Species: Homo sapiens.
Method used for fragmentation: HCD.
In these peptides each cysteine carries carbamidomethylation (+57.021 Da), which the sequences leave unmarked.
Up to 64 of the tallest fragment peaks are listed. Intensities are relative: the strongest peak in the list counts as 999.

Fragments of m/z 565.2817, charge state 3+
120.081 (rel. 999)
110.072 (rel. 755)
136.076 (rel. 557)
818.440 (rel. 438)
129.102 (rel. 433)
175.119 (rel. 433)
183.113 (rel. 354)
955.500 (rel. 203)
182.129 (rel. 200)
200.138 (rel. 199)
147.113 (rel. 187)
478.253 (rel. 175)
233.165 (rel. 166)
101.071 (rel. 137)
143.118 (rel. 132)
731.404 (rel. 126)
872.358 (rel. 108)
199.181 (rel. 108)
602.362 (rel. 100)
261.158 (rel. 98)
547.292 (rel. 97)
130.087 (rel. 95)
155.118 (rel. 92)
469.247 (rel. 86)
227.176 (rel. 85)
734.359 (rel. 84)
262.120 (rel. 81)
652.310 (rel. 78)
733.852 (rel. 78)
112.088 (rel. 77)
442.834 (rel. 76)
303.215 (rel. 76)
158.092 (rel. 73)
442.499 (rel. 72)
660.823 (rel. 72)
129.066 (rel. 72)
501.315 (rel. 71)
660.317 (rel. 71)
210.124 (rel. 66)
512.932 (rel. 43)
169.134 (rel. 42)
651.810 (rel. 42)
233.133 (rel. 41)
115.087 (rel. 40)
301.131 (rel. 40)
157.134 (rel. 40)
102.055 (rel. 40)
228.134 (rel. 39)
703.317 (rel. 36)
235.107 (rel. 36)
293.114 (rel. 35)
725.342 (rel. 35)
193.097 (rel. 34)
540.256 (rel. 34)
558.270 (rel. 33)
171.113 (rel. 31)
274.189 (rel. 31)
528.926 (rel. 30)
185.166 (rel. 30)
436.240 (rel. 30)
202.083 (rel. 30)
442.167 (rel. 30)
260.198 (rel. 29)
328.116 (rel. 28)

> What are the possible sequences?
QVFNSYHSETNIVR
P(correct): 99%
Other contenders: none

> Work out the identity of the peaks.
101.071: a1 | 102.055: E immonium | 110.072: H immonium | 112.088: R-NH3 immonium | 120.081: F immonium | 136.076: Y immonium | 158.092: y1-NH3 | 175.119: y1 | 200.138: a2 | 202.083: NS internal | 210.124: b2-H2O | 228.134: b2 | 262.120: FN internal | 274.189: y2 | 301.131: YH internal | 469.247: y8-H2O²⁺ | 478.253: y8²⁺ | 501.315: y4 | 558.270: b5-H2O | 602.362: y5 | 651.810: y11-NH3²⁺ | 660.317: y11²⁺ | 660.823: y11²⁺ iso1 | 725.342: y12-NH3²⁺ | 731.404: y6 | 733.852: y12²⁺ | 734.359: y12²⁺ iso1 | 818.440: y7 | 955.500: y8

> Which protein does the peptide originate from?
Glycine dehydrogenase (decarboxylating), mitochondrial (GLDC, P23378), residues 523 to 536.